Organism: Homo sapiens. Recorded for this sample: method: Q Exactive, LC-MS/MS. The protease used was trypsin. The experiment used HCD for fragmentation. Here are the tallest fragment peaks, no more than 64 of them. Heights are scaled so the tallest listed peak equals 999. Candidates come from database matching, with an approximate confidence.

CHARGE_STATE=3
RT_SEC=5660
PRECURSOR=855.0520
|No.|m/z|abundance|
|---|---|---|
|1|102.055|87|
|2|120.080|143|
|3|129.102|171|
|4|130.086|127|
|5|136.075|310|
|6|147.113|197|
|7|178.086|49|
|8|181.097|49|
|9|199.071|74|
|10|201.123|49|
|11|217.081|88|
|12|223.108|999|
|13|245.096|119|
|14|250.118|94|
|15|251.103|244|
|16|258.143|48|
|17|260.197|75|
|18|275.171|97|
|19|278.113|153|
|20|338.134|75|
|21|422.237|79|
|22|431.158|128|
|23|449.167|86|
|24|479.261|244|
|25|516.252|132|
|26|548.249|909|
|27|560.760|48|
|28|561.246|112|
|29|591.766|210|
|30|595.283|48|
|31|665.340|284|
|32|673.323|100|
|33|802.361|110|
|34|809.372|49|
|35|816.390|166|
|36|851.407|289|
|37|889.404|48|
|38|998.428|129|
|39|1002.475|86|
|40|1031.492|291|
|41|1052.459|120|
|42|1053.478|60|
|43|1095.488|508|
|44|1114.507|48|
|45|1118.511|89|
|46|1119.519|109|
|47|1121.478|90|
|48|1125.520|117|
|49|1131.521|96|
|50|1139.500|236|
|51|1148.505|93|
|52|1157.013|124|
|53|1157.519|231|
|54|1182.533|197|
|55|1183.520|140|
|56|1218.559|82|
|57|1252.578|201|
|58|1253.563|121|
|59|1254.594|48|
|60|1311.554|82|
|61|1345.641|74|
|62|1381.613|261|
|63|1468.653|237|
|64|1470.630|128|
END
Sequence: SYSEVSRNESLESPM[Oxidation]GEWGFQK 0.99
Modified residues: oxidation on M15
Calculated monoisotopic mass: 2562.1333 Da
Error: +0.3 ppm
Matched intensity: 79%
Protein: Starch-binding domain-containing protein 1 (STBD1, O95210)
Organism: Homo sapiens
Neutral mass: 2562.134 Da
Ion assignments:
m/z 223.108: a2
m/z 548.249: y9++
m/z 1095.488: y9
m/z 136.075: immonium Y
m/z 1031.492: y9-CH4SO
m/z 851.407: y7
m/z 665.340: y5
m/z 1381.613: b12
m/z 479.261: y4
m/z 251.103: b2
m/z 1468.653: b13
m/z 1139.500: b10
m/z 1157.519: y20++ iso1
m/z 591.766: y10++
m/z 1252.578: b11
m/z 147.113: y1
m/z 1182.533: y10
m/z 129.102: y1-H2O
m/z 120.080: immonium F
m/z 516.252: y9-CH4SO++
m/z 998.428: y8
m/z 431.158: PM[Oxidation]GE internal
m/z 130.086: y1-NH3
m/z 1157.013: y20++
m/z 1052.459: b9
m/z 245.096: PM[Oxidation] internal
m/z 561.246: b10-H2O++
m/z 275.171: y2
m/z 1148.505: y20-NH3++
m/z 1121.478: b10-H2O
m/z 217.081: SE internal
m/z 102.055: immonium E
m/z 449.167: b4-H2O
m/z 1311.554: y11
m/z 422.237: y3
m/z 338.134: b3
m/z 199.071: SE-H2O internal
m/z 201.123: SL internal
m/z 809.372: b7
m/z 258.143: y2-NH3